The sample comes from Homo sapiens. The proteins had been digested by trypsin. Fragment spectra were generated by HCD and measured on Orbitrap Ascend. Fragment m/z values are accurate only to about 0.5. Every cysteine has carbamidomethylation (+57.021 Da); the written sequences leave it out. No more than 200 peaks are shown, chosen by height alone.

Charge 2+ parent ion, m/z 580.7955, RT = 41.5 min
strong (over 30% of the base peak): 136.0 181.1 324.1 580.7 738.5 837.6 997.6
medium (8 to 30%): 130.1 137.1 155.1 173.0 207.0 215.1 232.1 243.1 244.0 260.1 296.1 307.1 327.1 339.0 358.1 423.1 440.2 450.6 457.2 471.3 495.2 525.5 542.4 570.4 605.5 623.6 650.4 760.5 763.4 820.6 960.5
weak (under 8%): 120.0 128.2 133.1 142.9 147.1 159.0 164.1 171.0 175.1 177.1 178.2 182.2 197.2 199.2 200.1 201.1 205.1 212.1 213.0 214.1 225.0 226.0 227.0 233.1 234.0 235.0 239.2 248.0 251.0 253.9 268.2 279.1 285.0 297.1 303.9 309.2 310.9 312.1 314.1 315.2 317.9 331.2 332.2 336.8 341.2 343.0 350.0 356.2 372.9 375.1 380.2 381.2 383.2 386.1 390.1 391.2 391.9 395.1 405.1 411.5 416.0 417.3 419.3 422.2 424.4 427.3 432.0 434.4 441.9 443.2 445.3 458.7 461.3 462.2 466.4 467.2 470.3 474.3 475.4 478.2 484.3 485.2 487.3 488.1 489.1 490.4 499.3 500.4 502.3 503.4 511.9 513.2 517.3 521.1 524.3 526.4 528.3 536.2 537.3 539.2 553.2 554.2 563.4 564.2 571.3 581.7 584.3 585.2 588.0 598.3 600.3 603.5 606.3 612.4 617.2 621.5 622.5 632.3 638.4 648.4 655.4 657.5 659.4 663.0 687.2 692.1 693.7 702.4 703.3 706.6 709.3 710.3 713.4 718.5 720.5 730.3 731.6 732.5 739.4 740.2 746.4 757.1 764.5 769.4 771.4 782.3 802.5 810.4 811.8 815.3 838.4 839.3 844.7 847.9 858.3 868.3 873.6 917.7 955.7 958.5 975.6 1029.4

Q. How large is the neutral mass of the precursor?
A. Neutral mass: 1159.576 Da; formula: (m/z − 1.00728) × 2.

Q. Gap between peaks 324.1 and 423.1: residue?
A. It works out to 99.0, which fits valine (V) (residue mass 99.1).

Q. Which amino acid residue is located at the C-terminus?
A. Lysine (K).

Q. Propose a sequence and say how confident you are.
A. YCVDQNLLK[Label:13C(6)15N(2)] (firm, 99%)

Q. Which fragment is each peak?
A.
m/z 837.6: y7
m/z 738.5: y6
m/z 997.6: y8
m/z 324.1: b2
m/z 623.6: y5
m/z 155.1: y1
m/z 307.1: b2-NH3
m/z 423.1: b3
m/z 763.4: b6-NH3
m/z 495.2: y4
m/z 820.6: y7-NH3
m/z 296.1: a2
m/z 838.4: y7 isotope
m/z 739.4: y6 isotope
m/z 268.2: y2
m/z 764.5: b6-NH3 isotope

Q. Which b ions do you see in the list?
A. b2 and b3.